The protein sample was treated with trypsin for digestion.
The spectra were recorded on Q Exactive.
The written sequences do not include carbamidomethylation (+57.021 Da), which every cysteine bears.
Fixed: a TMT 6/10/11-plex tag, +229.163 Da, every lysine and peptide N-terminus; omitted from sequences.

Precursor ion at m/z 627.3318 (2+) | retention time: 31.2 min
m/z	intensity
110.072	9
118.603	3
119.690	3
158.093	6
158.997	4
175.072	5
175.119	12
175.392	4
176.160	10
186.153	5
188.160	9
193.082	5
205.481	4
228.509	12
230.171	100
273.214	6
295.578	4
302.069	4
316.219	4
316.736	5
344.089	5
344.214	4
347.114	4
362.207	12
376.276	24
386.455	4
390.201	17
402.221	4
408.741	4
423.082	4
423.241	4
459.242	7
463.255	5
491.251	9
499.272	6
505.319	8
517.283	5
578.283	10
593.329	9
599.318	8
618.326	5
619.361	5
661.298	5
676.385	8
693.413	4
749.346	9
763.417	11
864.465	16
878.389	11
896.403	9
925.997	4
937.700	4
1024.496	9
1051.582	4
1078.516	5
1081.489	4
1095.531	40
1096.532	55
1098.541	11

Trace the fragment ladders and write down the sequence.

The precursor is at m/z 627.3318, its charge is 2+, and its neutral mass is 1252.649 Da.

The y series goes from the C-terminus, and its starting value is water plus a proton (19.018):
y1 376.276: +357.258 = K(+229.16)
y2 505.319: +129.043 = E
y3 619.361: +114.042 = N
y4 676.385: +57.024 = G
y5 763.417: +87.032 = S
y6 864.465: +101.048 = T
End of the y ladder to MH+: 389.19 = C(+57.02) with the terminal +229.16

Start at 1.007 (a proton) and follow the b series from the N-terminus:
b1 390.201: +389.194 = C(+57.02) with the terminal +229.16
b2 491.251: +101.050 = T
b3 578.283: +87.032 = S
b5 749.346: +171.063 = maybe G + N; order not shown
b6 878.389: +129.043 = E
MH+ minus water minus the last b ion: 357.26 = K(+229.16)

Spectrum assigned to CTSGNEK (calc. 1252.649 Da).

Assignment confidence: very strong
Labelled peaks: 230.171 cleaved tag, 362.207 a1+, 376.276 y1+, 390.201 b1+, 463.255 a2+, 491.251 b2+, 505.319 y2+, 578.283 b3+, 618.326 precursor-H2O++, 619.361 y3+, 676.385 y4+, 749.346 b5+, 763.417 y5+, 864.465 y6+, 878.389 b6+